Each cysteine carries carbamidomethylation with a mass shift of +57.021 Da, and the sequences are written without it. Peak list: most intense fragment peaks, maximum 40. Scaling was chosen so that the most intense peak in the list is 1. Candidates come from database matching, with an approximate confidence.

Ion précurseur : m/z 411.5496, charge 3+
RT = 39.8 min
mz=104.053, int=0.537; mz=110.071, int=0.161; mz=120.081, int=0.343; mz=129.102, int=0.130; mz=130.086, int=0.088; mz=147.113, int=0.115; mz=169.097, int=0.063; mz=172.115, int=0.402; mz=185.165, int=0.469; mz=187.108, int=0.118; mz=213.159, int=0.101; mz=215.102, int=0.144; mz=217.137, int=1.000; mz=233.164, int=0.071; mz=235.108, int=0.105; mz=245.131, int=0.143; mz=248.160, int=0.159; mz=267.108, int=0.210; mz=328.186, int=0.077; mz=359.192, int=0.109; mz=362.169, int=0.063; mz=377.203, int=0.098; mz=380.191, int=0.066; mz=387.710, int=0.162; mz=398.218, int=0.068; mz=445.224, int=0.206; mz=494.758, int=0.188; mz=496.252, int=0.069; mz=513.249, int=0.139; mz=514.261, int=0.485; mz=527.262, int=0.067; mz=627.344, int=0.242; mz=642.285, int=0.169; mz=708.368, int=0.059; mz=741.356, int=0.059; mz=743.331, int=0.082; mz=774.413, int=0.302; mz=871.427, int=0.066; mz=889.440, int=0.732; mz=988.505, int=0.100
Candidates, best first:
1. MLVDFLHETK	high, 99%
Modifications: none; Chemical formula: C56H89N13O16S; Calculated mass: 1231.6271 Da; Precursor error: -0.1 ppm; Explained intensity: 87%; Neutral mass: 1231.627 Da; Order not fixed by the main ion series: M1-L2
Peaks accounted for:
m/z 147.113: y1
m/z 248.160: y2
m/z 377.203: y3
m/z 514.261: y4
m/z 627.344: y5
m/z 774.413: y6
m/z 387.710: y6++
m/z 889.440: y7
m/z 445.224: y7++
m/z 988.505: y8
m/z 494.758: y8++
m/z 245.131: b2
m/z 129.102: y1-H2O
m/z 130.086: y1-NH3
m/z 359.192: y3-H2O
m/z 496.252: y4-H2O
m/z 871.427: y7-H2O
m/z 217.137: a2
m/z 185.165: internal-LV-CO
m/z 187.108: internal-VD-CO
m/z 213.159: internal-LV
m/z 215.102: internal-VD
m/z 267.108: internal-HE
m/z 328.186: internal-LVD
m/z 362.169: internal-VDF
m/z 380.191: internal-LHE
m/z 398.218: internal-FLH
m/z 513.249: internal-DFLH
m/z 527.262: internal-FLHE
m/z 104.053: Imm-M
m/z 110.071: Imm-H
m/z 120.081: Imm-F

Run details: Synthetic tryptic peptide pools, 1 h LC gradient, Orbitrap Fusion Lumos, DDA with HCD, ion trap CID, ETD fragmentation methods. Precursors were fragmented using HCD. These are synthetic peptides, not a digest.